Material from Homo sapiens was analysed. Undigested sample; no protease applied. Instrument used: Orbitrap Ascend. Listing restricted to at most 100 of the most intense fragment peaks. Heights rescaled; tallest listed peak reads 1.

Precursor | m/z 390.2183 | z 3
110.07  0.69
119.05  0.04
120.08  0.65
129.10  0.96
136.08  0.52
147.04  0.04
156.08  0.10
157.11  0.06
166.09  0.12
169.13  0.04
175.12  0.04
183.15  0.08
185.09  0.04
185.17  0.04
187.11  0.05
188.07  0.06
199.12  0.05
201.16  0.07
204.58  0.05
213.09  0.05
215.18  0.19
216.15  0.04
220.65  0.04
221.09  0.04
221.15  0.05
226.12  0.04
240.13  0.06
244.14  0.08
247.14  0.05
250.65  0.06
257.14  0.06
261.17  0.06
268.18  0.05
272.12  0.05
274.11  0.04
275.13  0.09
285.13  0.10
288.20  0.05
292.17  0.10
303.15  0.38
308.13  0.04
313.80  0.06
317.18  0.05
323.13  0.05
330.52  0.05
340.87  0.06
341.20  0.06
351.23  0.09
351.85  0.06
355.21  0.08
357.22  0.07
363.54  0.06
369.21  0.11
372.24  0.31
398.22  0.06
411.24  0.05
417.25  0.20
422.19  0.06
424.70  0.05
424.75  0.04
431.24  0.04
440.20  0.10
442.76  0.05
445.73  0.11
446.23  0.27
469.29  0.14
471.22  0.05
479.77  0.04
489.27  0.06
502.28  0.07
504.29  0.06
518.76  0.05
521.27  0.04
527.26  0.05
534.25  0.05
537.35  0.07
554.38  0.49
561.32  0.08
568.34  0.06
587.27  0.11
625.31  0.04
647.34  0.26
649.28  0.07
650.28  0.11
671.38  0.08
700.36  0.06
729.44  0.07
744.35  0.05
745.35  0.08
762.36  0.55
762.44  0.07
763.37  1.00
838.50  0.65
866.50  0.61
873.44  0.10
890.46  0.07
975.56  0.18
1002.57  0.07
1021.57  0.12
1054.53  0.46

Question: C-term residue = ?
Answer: Phenylalanine, F.

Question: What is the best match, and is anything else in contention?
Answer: RSKPLFHHF (99%)

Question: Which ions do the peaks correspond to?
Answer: immonium H at 110.07; immonium F at 120.08; a7 at 838.50; b7 at 866.50; y2 at 303.15; b3 at 372.24; b4 at 469.29; y1 at 166.09; y4 at 587.27; y2-H2O at 285.13; y3 at 440.20; b2 at 244.14; b3-NH3 at 355.21; b6 at 729.44; b8++ at 502.28; LFH internal at 398.22; y3-H2O at 422.19; y5 at 700.36; b7-H2O++ at 424.75; a2 at 216.15

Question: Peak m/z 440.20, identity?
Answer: The signal at m/z 440.20 is annotated y3: the last 3 residues (HHF), charge 1+.